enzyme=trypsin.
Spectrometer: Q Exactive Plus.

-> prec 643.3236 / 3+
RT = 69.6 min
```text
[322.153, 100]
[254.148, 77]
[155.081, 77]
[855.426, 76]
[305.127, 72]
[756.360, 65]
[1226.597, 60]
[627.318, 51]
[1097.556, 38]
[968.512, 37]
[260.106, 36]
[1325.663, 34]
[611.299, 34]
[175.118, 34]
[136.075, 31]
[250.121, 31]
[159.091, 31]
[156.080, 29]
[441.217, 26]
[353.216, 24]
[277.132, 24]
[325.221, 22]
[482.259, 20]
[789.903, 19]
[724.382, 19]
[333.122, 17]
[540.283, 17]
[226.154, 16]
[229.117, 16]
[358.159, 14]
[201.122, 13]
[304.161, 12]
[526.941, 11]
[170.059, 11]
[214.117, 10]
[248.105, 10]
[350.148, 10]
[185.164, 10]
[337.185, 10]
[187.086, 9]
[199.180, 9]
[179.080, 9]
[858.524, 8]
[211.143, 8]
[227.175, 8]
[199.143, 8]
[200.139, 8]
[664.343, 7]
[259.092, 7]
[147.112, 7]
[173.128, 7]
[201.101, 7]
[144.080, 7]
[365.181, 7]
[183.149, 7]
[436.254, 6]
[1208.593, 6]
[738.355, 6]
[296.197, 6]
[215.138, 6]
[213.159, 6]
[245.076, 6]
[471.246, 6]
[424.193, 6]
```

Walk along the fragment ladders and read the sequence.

Precursor m/z = 643.3236, charge = 3+, neutral mass = 1926.949 Da.

y series from the C-terminal end, starting value H2O + H+ (19.018):
y1 175.118: +156.100 = R
y2 304.161: +129.043 = E
y3 441.217: +137.056 = H
y4 540.283: +99.066 = V
y5 627.318: +87.035 = S
y6 756.360: +129.042 = E
y7 855.426: +99.066 = V
y8 968.512: +113.086 = L/I
y9 1097.556: +129.044 = E
y10 1226.597: +129.041 = E
y11 1325.663: +99.066 = V
Remaining mass between the last y ion and MH+: 602.29 = a gap of unknown composition

Reading, N- to C-terminus: <602.29>VEELVESVHER (unresolved stretches are given as masses). Leu and Ile weigh the same, so both are written L.

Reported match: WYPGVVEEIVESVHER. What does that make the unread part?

WYPGV weighs 602.285, for the gap of 602.29.
The peptide's calculated mass is 1926.948 Da.

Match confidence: firm
Fragment ions: 136.075 Imm-Y, 155.081 int PG, 159.091 Imm-W, 175.118 y(1), 185.164 int IV-CO, 199.143 int VV, 201.122 int VE-CO, 213.159 int IV, 229.117 int VE, 254.148 int PGV, 259.092 int EE, 304.161 y(2), 322.153 a(2), 350.148 b(2), 353.216 int PGVV, 358.159 int VEE, 424.193 y(3)-NH3, 441.217 y(3), 471.246 int VEEI, 482.259 int PGVVE, 526.941 y(14)^3+, 540.283 y(4), 611.299 int PGVVEE, 627.318 y(5), 738.355 y(6)-H2O, 756.360 y(6), 789.903 y(14)^2+, 855.426 y(7), 968.512 y(8), 1097.556 y(9), 1208.593 y(10)-H2O, 1226.597 y(10), 1325.663 y(11)